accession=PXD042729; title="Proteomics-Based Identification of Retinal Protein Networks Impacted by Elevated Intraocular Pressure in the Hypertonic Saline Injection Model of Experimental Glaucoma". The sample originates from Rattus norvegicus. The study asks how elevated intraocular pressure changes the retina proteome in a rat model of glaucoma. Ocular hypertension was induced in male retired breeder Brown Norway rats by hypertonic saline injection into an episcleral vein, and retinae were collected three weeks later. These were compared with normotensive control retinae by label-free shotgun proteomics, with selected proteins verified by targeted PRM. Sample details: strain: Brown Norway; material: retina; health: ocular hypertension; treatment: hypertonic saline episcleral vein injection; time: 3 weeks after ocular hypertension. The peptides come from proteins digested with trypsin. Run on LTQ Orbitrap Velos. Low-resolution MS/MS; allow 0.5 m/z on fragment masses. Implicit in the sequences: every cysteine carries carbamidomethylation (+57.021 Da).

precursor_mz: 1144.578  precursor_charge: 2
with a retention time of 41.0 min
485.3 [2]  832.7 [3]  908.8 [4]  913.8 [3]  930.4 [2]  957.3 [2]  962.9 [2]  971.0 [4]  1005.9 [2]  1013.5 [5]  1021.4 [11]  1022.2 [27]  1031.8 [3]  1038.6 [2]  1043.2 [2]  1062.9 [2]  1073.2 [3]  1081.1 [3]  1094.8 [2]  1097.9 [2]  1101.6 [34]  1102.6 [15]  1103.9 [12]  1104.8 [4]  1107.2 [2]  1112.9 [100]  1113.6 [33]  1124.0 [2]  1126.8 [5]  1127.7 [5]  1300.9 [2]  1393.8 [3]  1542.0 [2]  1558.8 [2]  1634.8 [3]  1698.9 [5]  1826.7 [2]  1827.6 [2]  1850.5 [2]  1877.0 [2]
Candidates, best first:
1. M[Oxidation]VPEEEQELRAQLEQLTTK [90%]
Modifications: oxidation on M1 | Elemental formula: C96H162N26O36S | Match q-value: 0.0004 | Protein: Retinaldehyde-binding protein 1 (Rlbp1, A6JC48) | Protein positions: 10-28 | Measured neutral mass: 2287.141 Da | Residues the ladder does not order: M1-E4, E5-E8, A11-Q12, L13-E14, Q15-T17, T18-K19
Ion assignments:
485.3 [2] [?]  832.7 [3] [y7]  908.8 [4] [y15++]  913.8 [3] [?]  930.4 [2] [?]  957.3 [2] [?]  962.9 [2] [?]  971.0 [4] [?]  1005.9 [2] [?]  1013.5 [5] [?]  1021.4 [11] [b17++]  1022.2 [27] [?]  1031.8 [3] [y9]  1038.6 [2] [?]  1043.2 [2] [?]  1062.9 [2] [?]  1073.2 [3] [?]  1081.1 [3] [?]  1094.8 [2] [?]  1097.9 [2] [?]  1101.6 [34] [b9]  1102.6 [15] [b9 iso1]  1103.9 [12] [?]  1104.8 [4] [?]  1107.2 [2] [?]  1112.9 [100] [?]  1113.6 [33] [?]  1124.0 [2] [?]  1126.8 [5] [?]  1127.7 [5] [?]  1300.9 [2] [y11]  1393.8 [3] [?]  1542.0 [2] [?]  1558.8 [2] [?]  1634.8 [3] [?]  1698.9 [5] [b14]  1826.7 [2] [?]  1827.6 [2] [?]  1850.5 [2] [?]  1877.0 [2] [?]